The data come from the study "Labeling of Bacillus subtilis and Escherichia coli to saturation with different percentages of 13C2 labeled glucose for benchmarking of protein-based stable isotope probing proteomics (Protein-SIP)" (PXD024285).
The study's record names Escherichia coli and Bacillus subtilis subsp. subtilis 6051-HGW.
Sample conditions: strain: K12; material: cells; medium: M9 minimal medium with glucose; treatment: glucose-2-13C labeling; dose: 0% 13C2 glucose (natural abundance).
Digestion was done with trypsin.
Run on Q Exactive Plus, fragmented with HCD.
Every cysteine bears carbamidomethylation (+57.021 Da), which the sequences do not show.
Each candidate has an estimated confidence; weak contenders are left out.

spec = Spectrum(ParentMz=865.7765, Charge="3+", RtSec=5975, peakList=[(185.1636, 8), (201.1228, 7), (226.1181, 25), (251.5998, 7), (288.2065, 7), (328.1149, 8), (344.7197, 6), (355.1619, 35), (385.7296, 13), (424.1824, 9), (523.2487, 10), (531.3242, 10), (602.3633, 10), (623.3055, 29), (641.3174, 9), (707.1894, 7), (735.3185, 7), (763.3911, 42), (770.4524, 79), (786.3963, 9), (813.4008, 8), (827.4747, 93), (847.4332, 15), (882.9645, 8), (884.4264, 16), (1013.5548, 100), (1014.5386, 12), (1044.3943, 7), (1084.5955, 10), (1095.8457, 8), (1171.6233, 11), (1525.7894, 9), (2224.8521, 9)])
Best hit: EDTITVTAAPAPQESAWGPAATIAAR, probability 0.90
PTMs: none; Calculated mass: 2594.2976 Da; Error: +3.9 ppm; Explained intensity: 78%; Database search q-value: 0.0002; Taxon: Escherichia coli; Measured neutral mass: 2594.308 Da; Residues whose order the peaks leave open: E1-A8, P10-A11, P12-E14, P19-A20, T22-R26
Ions assigned:
m/z 201.1228: TV internal
m/z 226.1181: PQ internal
m/z 328.1149: b(3)-H2O
m/z 355.1619: PQE internal
m/z 385.7296: y(8)++
m/z 523.2487: PAPQE internal
m/z 531.3242: y(5)
m/z 602.3633: y(6)
m/z 641.3174: b(6)-H2O
m/z 763.3911: y(15)++
m/z 770.4524: y(8)
m/z 813.4008: b(8)-H2O
m/z 827.4747: y(9)
m/z 847.4332: y(17)++
m/z 882.9645: y(18)++
m/z 1013.5548: y(10)
m/z 1084.5955: y(11)
m/z 1171.6233: y(12)
m/z 1525.7894: y(15)